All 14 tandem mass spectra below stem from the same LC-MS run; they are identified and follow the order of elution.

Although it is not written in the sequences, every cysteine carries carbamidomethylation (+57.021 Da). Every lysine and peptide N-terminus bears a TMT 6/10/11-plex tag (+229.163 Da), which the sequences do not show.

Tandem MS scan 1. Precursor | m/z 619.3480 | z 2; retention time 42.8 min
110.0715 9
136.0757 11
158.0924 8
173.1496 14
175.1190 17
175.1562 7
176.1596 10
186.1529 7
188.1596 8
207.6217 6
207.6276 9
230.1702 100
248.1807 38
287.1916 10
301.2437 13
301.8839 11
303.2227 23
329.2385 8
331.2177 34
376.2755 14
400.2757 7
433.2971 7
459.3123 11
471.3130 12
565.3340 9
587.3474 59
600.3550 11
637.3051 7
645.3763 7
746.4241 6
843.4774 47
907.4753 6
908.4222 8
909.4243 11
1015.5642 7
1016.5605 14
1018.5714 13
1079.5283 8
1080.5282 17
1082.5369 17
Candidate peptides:
* TPTGEM[Oxidation]K (prob. 90%)
Peak annotations:
376.2755 y1
907.4753 y6
331.2177 b1
459.3123 y2-CH4SO
645.3763 y4-CH4SO
746.4241 y5-CH4SO
843.4774 y6-CH4SO
303.2227 a1
400.2757 a2
587.3474 prec-CH4SO 2+
230.1702 intact tag
Another precursor seems to contribute: VAAENQYGR (2+), giving y1 175.1190, b3 471.3130, b4 600.3550, y5 637.3051, y8 908.4222

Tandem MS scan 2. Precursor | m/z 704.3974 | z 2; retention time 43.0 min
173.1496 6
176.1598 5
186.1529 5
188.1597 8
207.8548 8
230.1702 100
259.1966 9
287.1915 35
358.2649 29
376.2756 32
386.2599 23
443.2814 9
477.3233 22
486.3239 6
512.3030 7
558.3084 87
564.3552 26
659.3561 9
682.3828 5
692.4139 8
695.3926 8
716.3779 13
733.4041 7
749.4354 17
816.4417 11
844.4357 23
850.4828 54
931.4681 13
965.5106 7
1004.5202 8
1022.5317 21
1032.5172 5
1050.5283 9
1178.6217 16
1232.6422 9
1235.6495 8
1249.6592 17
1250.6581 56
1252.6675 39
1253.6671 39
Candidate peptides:
* GVGDTGQSTK (prob. 99%)
Peak annotations:
376.2756 y1
477.3233 y2
564.3552 y3
692.4139 y4
749.4354 y5
850.4828 y6
965.5106 y7
1022.5317 y8
287.1915 b1
386.2599 b2
443.2814 b3
558.3084 b4
659.3561 b5
716.3779 b6
844.4357 b7
931.4681 b8
1032.5172 b9
1004.5202 y8-H2O
259.1966 a1
358.2649 a2
816.4417 a7
695.3926 prec-H2O 2+
230.1702 intact tag

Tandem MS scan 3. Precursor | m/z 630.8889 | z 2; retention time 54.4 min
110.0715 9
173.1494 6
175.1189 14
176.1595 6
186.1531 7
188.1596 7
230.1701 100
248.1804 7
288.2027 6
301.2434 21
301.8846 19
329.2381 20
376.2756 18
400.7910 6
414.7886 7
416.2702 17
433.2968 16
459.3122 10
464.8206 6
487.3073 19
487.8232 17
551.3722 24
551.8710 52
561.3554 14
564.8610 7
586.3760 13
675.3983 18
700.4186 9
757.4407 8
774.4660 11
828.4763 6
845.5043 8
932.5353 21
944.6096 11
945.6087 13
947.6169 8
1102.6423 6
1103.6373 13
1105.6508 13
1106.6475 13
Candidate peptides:
* VSAVNGAGK (prob. 99%)
Peak annotations:
376.2756 y1
433.2968 y2
561.3554 y4
675.3983 y5
774.4660 y6
845.5043 y7
932.5353 y8
329.2381 b1
416.2702 b2
487.3073 b3
586.3760 b4
700.4186 b5
757.4407 b6
828.4763 b7
301.2434 a1
459.3122 a3
230.1701 intact tag

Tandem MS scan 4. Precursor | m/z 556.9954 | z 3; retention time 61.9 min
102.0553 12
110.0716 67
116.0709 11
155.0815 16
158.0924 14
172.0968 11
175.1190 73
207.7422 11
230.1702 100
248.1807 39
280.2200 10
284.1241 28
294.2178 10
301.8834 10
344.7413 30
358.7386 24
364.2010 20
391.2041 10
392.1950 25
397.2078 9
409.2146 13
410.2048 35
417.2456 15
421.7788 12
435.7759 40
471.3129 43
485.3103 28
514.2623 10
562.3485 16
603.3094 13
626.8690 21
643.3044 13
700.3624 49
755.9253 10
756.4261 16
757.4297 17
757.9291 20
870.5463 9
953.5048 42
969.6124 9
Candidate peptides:
* KEPGVPGELER (prob. 99%)
Peak annotations:
175.1190 y1
417.2456 y3
603.3094 y5
700.3624 y6
953.5048 y9
294.2178 b1 2+
358.7386 b2 2+
870.5463 b4
435.7759 b4 2+
969.6124 b5
485.3103 b5 2+
562.3485 b7 2+
626.8690 b8 2+
158.0924 y1-NH3
284.1241 int(EPG)
397.2078 int(PGEL)
102.0553 imm. E
230.1702 intact tag

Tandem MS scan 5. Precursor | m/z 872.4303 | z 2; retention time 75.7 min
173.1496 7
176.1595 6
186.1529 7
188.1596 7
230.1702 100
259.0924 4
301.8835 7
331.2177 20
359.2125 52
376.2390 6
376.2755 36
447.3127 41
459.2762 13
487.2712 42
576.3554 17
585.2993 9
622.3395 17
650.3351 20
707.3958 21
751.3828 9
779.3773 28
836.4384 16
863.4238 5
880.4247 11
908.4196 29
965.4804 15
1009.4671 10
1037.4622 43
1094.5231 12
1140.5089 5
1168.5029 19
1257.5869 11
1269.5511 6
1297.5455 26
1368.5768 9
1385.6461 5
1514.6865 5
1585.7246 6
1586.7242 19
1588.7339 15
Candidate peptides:
* EQYEEEMEAK (prob. 99%)
Peak annotations:
376.2755 y1
447.3127 y2
576.3554 y3
707.3958 y4
836.4384 y5
965.4804 y6
1094.5231 y7
1257.5869 y8
1385.6461 y9
359.2125 b1
487.2712 b2
650.3351 b3
779.3773 b4
908.4196 b5
1037.4622 b6
1168.5029 b7
1297.5455 b8
1368.5768 b9
331.2177 a1
459.2762 a2
622.3395 a3
751.3828 a4
880.4247 a5
1009.4671 a6
1140.5089 a7
1269.5511 a8
863.4238 prec-H2O 2+
259.0924 int(EE)
230.1702 intact tag

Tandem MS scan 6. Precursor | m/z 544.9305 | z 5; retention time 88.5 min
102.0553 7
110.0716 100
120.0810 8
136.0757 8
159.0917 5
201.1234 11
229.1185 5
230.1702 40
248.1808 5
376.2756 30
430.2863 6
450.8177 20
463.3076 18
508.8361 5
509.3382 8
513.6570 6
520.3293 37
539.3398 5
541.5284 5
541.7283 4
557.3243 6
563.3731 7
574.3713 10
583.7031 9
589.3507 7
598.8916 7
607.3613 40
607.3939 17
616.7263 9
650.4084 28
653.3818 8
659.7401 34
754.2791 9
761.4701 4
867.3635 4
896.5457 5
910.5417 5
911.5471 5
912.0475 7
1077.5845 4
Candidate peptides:
* SILKPQAWRPLVEHSGSK (prob. 99%)
Peak annotations:
376.2756 y1
463.3076 y2
520.3293 y3
607.3613 y4
430.2863 b2
450.8177 b4 2+
563.3731 b6 2+
598.8916 b7 2+
513.6570 b9 3+
583.7031 b11 3+
616.7263 b12 3+
659.7401 b13 3+
589.3507 y4-H2O
761.4701 b9-NH3 2+
541.5284 prec-NH3 5+
201.1234 int(VE-CO)
229.1185 int(VE)
102.0553 imm. E
110.0716 imm. H
159.0917 imm. W
230.1702 intact tag
541.7283 prec-NH3 5+ M+1

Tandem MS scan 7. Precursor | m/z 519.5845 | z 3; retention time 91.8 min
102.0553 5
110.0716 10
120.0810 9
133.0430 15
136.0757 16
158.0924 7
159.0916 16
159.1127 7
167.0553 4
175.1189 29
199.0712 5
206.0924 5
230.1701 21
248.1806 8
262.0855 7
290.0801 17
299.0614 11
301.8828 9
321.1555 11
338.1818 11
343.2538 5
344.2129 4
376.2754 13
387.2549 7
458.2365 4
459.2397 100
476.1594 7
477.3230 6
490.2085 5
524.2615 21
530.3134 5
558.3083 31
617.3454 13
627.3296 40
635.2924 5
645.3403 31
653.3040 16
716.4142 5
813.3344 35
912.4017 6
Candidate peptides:
* GGDVSVCEWYR (prob. 99%)
Peak annotations:
175.1189 y1
338.1818 y2
524.2615 y3
653.3040 y4
813.3344 y5
912.4017 y6
344.2129 b2
459.2397 b3
558.3083 b4
645.3403 b5
158.0924 y1-NH3
321.1555 y2-NH3
635.2924 y4-H2O
627.3296 b5-H2O
530.3134 a4
617.3454 a5
262.0855 int(CE-CO)
290.0801 int(CE)
476.1594 int(CEW)
102.0553 imm. E
133.0430 imm. C(cam)
136.0757 imm. Y
159.0916 imm. W
230.1701 intact tag

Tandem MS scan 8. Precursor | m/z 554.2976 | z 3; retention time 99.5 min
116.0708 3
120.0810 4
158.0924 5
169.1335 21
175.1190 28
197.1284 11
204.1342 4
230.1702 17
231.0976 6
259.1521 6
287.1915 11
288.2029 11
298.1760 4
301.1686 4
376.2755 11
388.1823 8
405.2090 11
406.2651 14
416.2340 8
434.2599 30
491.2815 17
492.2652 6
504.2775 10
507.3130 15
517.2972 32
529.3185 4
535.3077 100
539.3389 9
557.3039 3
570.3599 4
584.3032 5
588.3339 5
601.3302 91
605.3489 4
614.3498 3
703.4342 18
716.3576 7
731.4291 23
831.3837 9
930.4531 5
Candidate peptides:
* GFTPVVDDPVTER (prob. 99%)
Peak annotations:
175.1190 y1
405.2090 y3
504.2775 y4
601.3302 y5
301.1686 y5 2+
716.3576 y6
831.3837 y7
930.4531 y8
287.1915 b1
434.2599 b2
535.3077 b3
731.4291 b5
158.0924 y1-NH3
388.1823 y3-NH3
584.3032 y5-NH3
517.2972 b3-H2O
614.3498 b4-H2O
406.2651 a2
507.3130 a3
703.4342 a5
169.1335 int(PV-CO)
197.1284 int(PV)
231.0976 int(TE)
298.1760 int(TPV)
120.0810 imm. F
230.1702 intact tag

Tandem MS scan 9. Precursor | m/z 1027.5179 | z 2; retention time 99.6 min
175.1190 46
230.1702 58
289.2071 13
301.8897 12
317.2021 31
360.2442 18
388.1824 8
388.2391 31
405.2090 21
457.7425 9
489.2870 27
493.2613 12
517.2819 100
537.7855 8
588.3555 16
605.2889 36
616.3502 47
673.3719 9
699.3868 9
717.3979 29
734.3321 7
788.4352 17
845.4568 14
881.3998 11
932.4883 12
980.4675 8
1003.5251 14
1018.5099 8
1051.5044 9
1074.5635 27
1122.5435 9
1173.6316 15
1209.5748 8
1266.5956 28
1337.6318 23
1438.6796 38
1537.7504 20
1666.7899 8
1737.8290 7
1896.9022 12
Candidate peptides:
* SAEVTAGSAAVFEAETER (prob. 99%)
Peak annotations:
175.1190 y1
405.2090 y3
605.2889 y5
734.3321 y6
881.3998 y7
980.4675 y8
1051.5044 y9
1122.5435 y10
1209.5748 y11
1266.5956 y12
1337.6318 y13
1438.6796 y14
1537.7504 y15
1666.7899 y16
1737.8290 y17
317.2021 b1
388.2391 b2
517.2819 b3
616.3502 b4
717.3979 b5
788.4352 b6
845.4568 b7
932.4883 b8
1003.5251 b9
1074.5635 b10
1173.6316 b11
388.1824 y3-NH3
699.3868 b5-H2O
289.2071 a1
360.2442 a2
489.2870 a3
588.3555 a4
1018.5099 prec-H2O 2+
230.1702 intact tag

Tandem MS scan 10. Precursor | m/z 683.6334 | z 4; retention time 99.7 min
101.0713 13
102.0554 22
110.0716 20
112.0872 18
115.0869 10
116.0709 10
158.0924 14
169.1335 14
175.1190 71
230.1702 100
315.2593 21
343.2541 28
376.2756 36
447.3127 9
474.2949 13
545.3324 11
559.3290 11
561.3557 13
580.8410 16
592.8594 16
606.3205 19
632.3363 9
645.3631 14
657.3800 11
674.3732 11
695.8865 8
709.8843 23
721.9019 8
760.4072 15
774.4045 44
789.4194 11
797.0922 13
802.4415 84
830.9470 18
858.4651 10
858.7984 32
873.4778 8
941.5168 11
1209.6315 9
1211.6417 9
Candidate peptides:
* IMAEKEEEELLRPVTTTQR (prob. 99%)
Peak annotations:
175.1190 y1
606.3205 y5
802.4415 y7
592.8594 y10 2+
657.3800 y11 2+
721.9019 y12 2+
797.0922 y18 3+
343.2541 b1
474.2949 b2
545.3324 b3
674.3732 b4
580.8410 b6 2+
645.3631 b7 2+
709.8843 b8 2+
774.4045 b9 2+
830.9470 b10 2+
158.0924 y1-NH3
941.5168 y8-NH3
315.2593 a1
101.0713 imm. Q
102.0554 imm. E
112.0872 imm. R-NH3
230.1702 intact tag

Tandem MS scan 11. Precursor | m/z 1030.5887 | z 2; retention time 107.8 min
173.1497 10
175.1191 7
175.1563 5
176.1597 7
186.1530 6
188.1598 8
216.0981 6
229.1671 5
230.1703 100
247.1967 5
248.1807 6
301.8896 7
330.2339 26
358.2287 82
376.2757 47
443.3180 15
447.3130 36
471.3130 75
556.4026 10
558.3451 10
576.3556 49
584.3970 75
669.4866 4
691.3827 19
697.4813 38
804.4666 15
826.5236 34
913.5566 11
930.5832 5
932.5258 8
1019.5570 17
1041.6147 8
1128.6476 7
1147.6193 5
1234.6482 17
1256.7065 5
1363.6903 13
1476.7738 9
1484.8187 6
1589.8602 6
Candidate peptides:
* QLLLESQSQLDEAK (prob. 99%)
Peak annotations:
376.2757 y1
447.3130 y2
576.3556 y3
691.3827 y4
804.4666 y5
932.5258 y6
1019.5570 y7
1147.6193 y8
1234.6482 y9
1363.6903 y10
1476.7738 y11
1589.8602 y12
358.2287 b1
471.3130 b2
584.3970 b3
697.4813 b4
826.5236 b5
913.5566 b6
1041.6147 b7
1128.6476 b8
1256.7065 b9
1484.8187 b11
558.3451 y3-H2O
330.2339 a1
443.3180 a2
556.4026 a3
669.4866 a4
216.0981 int(SQ)
230.1703 intact tag

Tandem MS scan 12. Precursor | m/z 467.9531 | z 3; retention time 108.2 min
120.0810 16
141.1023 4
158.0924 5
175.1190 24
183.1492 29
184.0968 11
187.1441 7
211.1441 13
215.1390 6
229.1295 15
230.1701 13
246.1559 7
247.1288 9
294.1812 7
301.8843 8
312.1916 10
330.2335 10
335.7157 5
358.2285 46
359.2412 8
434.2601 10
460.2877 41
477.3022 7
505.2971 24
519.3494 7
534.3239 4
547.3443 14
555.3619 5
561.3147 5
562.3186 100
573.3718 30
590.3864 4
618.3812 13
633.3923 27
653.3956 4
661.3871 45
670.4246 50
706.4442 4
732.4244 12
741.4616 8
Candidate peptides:
* QFGVAPLTIAR (prob. 99%)
Peak annotations:
175.1190 y1
246.1559 y2
359.2412 y3
460.2877 y4
573.3718 y5
670.4246 y6
335.7157 y6 2+
741.4616 y7
358.2285 b1
505.2971 b2
562.3186 b3
661.3871 b4
732.4244 b5
158.0924 y1-NH3
229.1295 y2-NH3
555.3619 y5-H2O
653.3956 y6-NH3
330.2335 a1
477.3022 a2
534.3239 a3
633.3923 a4
183.1492 int(PL-CO)
187.1441 int(LT-CO)
211.1441 int(PL)
215.1390 int(LT)
294.1812 int(PLT-H2O)
312.1916 int(PLT)
120.0810 imm. F
230.1701 intact tag

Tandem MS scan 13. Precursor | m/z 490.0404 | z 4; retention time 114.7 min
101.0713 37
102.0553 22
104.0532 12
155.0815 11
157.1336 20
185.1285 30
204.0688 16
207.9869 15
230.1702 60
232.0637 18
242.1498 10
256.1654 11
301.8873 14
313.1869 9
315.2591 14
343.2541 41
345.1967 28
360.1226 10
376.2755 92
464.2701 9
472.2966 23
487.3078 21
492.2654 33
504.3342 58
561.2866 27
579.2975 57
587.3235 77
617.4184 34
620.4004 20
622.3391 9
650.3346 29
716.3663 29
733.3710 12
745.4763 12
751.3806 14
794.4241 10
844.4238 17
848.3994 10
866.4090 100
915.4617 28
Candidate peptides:
* IEDEQALALQLQK (prob. 99%)
Peak annotations:
376.2755 y1
504.3342 y2
617.4184 y3
745.4763 y4
343.2541 b1
472.2966 b2
587.3235 b3
716.3663 b4
844.4238 b5
915.4617 b6
487.3078 y2-NH3
315.2591 a1
157.1336 int(AL-CO)
185.1285 int(AL)
242.1498 int(LQ)
256.1654 int(ALA)
313.1869 int(QAL)
101.0713 imm. Q
102.0553 imm. E
230.1702 intact tag

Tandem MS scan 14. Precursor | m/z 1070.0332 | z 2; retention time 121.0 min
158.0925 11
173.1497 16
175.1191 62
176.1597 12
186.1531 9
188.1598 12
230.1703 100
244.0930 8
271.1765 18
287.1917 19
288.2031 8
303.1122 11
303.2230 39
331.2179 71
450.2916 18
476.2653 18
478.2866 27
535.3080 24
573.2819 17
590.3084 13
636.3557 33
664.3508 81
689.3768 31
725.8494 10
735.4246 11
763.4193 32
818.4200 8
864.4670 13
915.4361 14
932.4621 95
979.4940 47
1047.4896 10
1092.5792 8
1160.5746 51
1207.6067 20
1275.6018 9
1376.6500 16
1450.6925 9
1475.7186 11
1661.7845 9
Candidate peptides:
* TFGEVTDLDNEVNGMLR (prob. 99%)
Peak annotations:
175.1191 y1
288.2031 y2
476.2653 y4
590.3084 y5
689.3768 y6
818.4200 y7
932.4621 y8
1047.4896 y9
1160.5746 y10
1275.6018 y11
1376.6500 y12
1475.7186 y13
1661.7845 y15
331.2179 b1
478.2866 b2
535.3080 b3
664.3508 b4
763.4193 b5
864.4670 b6
979.4940 b7
1092.5792 b8
1207.6067 b9
1450.6925 b11
158.0925 y1-NH3
271.1765 y2-NH3
573.2819 y5-NH3
915.4361 y8-NH3
303.2230 a1
450.2916 a2
636.3557 a4
735.4246 a5
244.0930 int(NE)
303.1122 int(NGM)
230.1703 intact tag

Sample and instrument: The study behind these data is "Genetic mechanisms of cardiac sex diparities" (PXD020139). Organism: Mus musculus. The sample: material: heart; mixed conditions: sexes and strains or genotypes in one TMT set; fraction: 3. enzyme=trypsin. Fragment spectra were generated by HCD and measured on Q Exactive HF.